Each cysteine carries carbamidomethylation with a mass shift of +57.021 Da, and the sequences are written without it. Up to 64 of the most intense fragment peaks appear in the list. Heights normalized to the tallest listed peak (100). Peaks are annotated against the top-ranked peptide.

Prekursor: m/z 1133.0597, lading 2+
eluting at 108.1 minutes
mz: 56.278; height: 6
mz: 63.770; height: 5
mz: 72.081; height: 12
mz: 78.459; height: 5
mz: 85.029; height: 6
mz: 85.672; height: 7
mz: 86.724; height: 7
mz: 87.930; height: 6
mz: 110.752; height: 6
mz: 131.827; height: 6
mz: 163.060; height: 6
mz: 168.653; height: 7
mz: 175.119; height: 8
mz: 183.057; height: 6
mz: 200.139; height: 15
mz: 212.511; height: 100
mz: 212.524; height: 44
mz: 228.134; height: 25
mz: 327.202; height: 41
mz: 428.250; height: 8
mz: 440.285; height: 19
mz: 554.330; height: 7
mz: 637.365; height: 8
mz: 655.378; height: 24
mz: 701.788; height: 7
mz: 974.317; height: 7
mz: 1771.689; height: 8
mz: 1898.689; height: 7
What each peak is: 175.12 y1, 228.13 b2, 327.20 b3, 440.29 b4, 554.33 b5, 655.38 b6, 637.37 b6-H2O, 200.14 a2, 428.25 int. VLNT, 72.08 imm(V)
Likeliest peptide: NIVLNTPFLSSPM[+15.9949]DTVTEDR (0.90)
Formula: C97H157N25O35S
Precursor mass error: +2.4 ppm
Matched intensity: 41%
Backbone bonds with an ion: 6 of 19
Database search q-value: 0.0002
From protein: Inosine-5'-monophosphate dehydrogenase (CNAG_00441, J9VET5)
Position in protein: 76-95
Taxon: Cryptococcus neoformans
Observed mass: 2264.105 Da
Order taken from the database: N1-I2, P7-D19

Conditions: Sampled organism(s): Cryptococcus neoformans VNI. Sample conditions: strain: clinical isolate 2807 (VNI); material: cytoplasmic protein extract of yeast cells; medium: minimal medium. Digest: trypsin. Instrument = Q Exactive HF.